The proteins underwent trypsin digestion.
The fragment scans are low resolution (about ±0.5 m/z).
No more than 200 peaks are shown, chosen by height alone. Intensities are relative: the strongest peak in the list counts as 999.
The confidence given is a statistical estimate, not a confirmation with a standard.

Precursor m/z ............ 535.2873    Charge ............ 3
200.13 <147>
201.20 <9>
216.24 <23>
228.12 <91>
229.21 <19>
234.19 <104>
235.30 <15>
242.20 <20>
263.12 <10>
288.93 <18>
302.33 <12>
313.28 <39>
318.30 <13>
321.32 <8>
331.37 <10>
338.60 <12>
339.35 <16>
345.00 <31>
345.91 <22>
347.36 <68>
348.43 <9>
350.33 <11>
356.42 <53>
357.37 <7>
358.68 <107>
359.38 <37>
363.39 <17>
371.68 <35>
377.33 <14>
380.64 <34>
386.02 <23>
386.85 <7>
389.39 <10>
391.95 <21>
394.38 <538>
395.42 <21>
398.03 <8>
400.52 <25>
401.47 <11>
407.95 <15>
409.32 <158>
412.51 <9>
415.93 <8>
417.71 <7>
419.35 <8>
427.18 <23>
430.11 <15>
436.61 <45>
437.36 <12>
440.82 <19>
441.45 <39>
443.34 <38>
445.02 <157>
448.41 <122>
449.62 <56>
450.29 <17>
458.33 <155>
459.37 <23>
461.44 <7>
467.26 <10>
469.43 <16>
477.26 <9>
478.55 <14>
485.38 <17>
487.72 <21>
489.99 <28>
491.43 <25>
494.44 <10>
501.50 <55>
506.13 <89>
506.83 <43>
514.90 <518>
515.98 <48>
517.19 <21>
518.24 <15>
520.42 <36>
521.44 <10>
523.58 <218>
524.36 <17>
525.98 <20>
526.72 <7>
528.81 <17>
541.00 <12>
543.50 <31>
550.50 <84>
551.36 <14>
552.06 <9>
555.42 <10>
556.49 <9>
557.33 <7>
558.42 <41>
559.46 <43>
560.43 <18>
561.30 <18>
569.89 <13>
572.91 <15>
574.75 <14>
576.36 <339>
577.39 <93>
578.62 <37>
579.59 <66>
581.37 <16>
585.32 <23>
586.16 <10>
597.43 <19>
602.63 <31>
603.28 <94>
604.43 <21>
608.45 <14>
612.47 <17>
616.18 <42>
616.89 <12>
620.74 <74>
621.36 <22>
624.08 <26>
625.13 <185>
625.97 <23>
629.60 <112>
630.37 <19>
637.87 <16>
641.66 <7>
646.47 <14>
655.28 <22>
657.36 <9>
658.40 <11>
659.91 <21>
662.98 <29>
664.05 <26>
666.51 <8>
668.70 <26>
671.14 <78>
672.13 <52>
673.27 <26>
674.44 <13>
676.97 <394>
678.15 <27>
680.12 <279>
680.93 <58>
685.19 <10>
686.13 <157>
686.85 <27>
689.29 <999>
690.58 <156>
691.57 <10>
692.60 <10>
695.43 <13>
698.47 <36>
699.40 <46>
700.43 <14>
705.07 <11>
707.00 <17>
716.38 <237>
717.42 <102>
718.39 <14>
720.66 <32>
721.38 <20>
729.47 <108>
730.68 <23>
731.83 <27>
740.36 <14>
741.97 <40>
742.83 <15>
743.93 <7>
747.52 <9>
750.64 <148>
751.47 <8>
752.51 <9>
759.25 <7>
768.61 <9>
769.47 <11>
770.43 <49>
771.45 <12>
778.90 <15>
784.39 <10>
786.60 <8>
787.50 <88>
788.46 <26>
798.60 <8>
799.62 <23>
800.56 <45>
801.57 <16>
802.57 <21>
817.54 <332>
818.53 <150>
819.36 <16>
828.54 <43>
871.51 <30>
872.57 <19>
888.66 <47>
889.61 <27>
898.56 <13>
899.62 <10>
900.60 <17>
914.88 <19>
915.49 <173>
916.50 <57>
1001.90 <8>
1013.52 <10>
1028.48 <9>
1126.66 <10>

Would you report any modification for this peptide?
Yes, it is modified: carbamidomethylation on C5.

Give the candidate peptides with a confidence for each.
NIQSC(+57.02)LAQLQTLSK
Confidence: 0.99

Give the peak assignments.
234.19 y2 +SK | 347.36 y3 +L | 448.41 y4 +T | 576.36 y5 +Q | 817.54 y7 +QL | 409.32 y7^2+ | 445.02 y8^2+ +A | 625.13 y11^2+ +SC(+57.02)L | 228.12 b2 +NI | 443.34 b4 +QS | 603.28 b5 +C(+57.02) | 716.38 b6 +L | 358.68 b6^2+ | 787.50 b7 +A | 394.38 b7^2+ | 915.49 b8 +Q | 458.33 b8^2+ | 514.90 b9^2+ +L | 629.60 b11^2+ +QT | 686.13 b12^2+ +L | 729.47 b13^2+ +S | 680.12 y12-18^2+ | 585.32 b5-18 | 699.40 b6-17 | 676.97 b12-18^2+ | 200.13 a2 | 689.29 y12^2+ or y6 | 577.39 y5 isotope | 586.16 b5-18 isotope | 604.43 b5 isotope | 700.43 b6-17 isotope | 717.42 b6 isotope | 788.46 b7 isotope | 818.53 y7 isotope | 916.50 b8 isotope

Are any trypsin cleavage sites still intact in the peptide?
It has none.

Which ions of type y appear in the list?
y2, y3, y4, y5, y7, y8 and y11.

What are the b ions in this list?
b2, b4, b5, b6, b7, b8, b9, b11, b12 and b13.

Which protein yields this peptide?
ATP synthase subunit b (A0A8W8J0D1), residues 371 to 384; number of other genes with the same peptide: 10.